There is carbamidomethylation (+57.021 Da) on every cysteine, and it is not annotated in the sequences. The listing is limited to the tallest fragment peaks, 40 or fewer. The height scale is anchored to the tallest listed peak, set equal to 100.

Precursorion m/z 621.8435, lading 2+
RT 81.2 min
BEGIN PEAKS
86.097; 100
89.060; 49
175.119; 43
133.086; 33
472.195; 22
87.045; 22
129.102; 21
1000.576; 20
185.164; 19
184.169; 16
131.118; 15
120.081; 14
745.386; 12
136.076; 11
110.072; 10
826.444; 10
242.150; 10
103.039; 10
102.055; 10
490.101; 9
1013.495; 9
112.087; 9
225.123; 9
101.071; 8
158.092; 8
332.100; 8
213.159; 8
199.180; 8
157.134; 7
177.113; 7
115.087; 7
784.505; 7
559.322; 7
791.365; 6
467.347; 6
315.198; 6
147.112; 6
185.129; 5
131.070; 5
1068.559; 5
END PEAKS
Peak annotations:
| m/z | ion |
|---|---|
| 86.097 | imm L/I |
| 102.055 | imm E |
| 112.087 | imm R-17 |
| 158.092 | y1-17 |
| 175.119 | y1 |
| 185.164 | a2 |
| 213.159 | b2 |
| 559.322 | y5 |
| 745.386 | y7 |
| 826.444 | b8 |
| 1013.495 | y9-17 |
| 1068.559 | b10 |
Peptide: LVERGEAALER
Reliability: confident
Not ruled out: nothing close
Formula: C52H91N17O18; Mass error: -0.3 ppm; Explained intensity: 40%; Bonds covered: 5 of 10; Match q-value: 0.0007; Source protein: HBHA-like protein (MSMEG_0919, Q3I5Q7); Neutral mass: 1241.672 Da; Residues whose order the peaks leave open: L1-V2, E3-R4, G5-E6, L9-E10

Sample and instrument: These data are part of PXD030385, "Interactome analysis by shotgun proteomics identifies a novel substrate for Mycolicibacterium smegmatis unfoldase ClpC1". The sample material stems from Mycolicibacterium smegmatis MC2 155. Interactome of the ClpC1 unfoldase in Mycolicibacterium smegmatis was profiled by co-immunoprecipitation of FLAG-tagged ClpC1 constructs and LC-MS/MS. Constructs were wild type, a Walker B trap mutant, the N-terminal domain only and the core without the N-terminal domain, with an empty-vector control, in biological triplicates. Recorded for this sample: strain: MC2155; treatment: anti-FLAG co-immunoprecipitation. Proteins were digested with trypsin. Mass spectrometer used: Q Exactive.